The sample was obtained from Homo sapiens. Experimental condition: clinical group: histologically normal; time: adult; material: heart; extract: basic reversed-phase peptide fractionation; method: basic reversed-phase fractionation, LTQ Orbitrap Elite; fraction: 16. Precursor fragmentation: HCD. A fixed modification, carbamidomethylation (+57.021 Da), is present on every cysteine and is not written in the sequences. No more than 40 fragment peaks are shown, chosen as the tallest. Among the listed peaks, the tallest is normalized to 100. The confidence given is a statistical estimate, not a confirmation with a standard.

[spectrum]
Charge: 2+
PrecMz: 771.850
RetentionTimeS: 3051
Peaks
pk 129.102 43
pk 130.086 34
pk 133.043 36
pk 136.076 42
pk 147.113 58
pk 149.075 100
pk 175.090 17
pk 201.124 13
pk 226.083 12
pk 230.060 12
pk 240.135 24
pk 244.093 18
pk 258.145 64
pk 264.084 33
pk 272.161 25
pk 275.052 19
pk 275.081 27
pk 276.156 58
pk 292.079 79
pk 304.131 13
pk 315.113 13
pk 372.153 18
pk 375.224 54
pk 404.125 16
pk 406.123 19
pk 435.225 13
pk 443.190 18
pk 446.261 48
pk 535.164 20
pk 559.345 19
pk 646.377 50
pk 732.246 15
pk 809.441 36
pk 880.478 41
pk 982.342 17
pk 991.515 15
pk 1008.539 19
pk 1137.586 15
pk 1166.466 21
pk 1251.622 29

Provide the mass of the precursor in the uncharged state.
Mass (neutral) 1541.685 Da, computed as (m/z − 1.00728) × 2.

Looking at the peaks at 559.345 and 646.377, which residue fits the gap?
Between the peaks lies a gap of 87.032, matching serine (S), for which the residue mass is 87.032.

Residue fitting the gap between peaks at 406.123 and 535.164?
The interval measures 129.041 and matches glutamate (E), residue mass 129.043.

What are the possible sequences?
MCNEQAYSLAVEK
How sure: 99%

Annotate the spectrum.
147.11 = y(1), 276.16 = y(2), 375.22 = y(3), 446.26 = y(4), 559.35 = y(5), 646.38 = y(6), 809.44 = y(7), 880.48 = y(8), 1008.54 = y(9), 1137.59 = y(10), 1251.62 = y(11), 292.08 = b(2), 406.12 = b(3), 535.16 = b(4), 129.10 = y(1)-H2O, 130.09 = y(1)-NH3, 258.15 = y(2)-H2O, 991.52 = y(9)-NH3, 264.08 = a(2), 201.12 = internal-SL, 226.08 = internal-NE-H2O, 244.09 = internal-NE, 272.16 = internal-SLA, 275.08 = internal-CN, 372.15 = internal-NEQ, 404.13 = internal-CNE, 435.23 = internal-AYSL, 443.19 = internal-NEQA, 133.04 = immonium C(cam), 136.08 = immonium Y

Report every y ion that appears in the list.
y1, y2, y3, y4, y5, y6, y7, y8, y9, y10 and y11.

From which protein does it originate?
NADH dehydrogenase [ubiquinone] iron-sulfur protein 2, mitochondrial (NDUFS2, O75306), residues 145 to 157.

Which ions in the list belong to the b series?
b2, b3 and b4.

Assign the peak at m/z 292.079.
m/z 292.079 = b(2); the first 2 residues (MC), charge 1+.